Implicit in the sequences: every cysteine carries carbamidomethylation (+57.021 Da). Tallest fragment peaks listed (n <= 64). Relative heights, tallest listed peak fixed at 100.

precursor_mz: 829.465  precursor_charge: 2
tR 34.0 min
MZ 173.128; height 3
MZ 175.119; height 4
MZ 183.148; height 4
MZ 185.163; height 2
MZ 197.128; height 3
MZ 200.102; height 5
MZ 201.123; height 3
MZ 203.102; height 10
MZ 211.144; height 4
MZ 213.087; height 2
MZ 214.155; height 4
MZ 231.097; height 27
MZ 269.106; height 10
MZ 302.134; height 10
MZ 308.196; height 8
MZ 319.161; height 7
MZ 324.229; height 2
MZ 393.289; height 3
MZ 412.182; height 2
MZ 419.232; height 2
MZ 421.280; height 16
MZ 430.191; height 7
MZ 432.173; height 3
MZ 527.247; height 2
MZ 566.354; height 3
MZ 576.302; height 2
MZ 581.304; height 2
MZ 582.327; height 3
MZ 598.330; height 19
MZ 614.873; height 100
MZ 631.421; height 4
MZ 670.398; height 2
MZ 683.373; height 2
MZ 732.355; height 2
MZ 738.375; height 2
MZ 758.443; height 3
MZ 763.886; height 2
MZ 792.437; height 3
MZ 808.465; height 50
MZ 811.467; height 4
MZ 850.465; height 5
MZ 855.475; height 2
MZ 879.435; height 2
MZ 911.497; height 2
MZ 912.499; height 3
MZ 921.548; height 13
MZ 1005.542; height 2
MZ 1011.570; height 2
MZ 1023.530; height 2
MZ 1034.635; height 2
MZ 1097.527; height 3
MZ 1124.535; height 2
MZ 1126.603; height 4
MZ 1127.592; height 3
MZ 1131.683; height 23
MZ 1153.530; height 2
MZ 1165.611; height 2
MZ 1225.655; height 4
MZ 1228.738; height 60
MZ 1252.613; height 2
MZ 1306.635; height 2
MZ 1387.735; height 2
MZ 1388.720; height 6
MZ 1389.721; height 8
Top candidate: TEAQPPILPLPPQTR
Match probability: 0.99
Modified residues: none
Theoretical neutral mass: 1656.9199 Da
Intensity explained: 75%
Backbone bonds with an ion: 9 of 14
Stretches of unproven order: T1-E2, P9-L10, P11-T14
Labelled peaks: 175.119 (y(1)), 183.148 (int. PI-CO), 200.102 (int. AQ), 203.102 (a(2)), 211.144 (int. PI), 213.087 (b(2)-H2O), 231.097 (b(2)), 302.134 (b(3)), 308.196 (int. PPI), 324.229 (int. PIL), 412.182 (b(4)-H2O), 421.280 (int. PPIL), 430.191 (b(4)), 527.247 (b(5)), 581.304 (y(5)-NH3), 598.330 (y(5)), 614.873 (y(11)^2), 631.421 (int. PPILPL), 808.465 (y(7)), 850.465 (b(8)), 921.548 (y(8)), 1034.635 (y(9)), 1131.683 (y(10)), 1228.738 (y(11))

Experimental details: Sample: Nicotiana benthamiana. The sample: material: leaf; treatment: AZD-8055 (TOR inhibitor); dose: 10 µM. Proteolysis: trypsin. How were the spectra acquired? On Q Exactive, using HCD.